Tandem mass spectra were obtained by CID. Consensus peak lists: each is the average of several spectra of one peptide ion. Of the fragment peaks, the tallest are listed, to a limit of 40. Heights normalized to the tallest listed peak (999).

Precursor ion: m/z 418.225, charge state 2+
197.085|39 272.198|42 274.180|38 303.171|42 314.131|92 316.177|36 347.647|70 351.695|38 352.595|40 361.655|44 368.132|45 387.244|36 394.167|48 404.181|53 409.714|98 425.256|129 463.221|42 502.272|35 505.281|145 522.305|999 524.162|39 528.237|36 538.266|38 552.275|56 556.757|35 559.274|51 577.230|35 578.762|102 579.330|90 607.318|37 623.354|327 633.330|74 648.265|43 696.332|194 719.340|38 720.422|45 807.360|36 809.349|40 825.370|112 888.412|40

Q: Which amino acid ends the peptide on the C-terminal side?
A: That is arginine (R).

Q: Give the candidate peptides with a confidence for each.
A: DPTPLHR (confidence 98%)

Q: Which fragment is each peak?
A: 314.131 is b3; 425.256 is y3; 505.281 is y4-NH3; 522.305 is y4; 623.354 is y5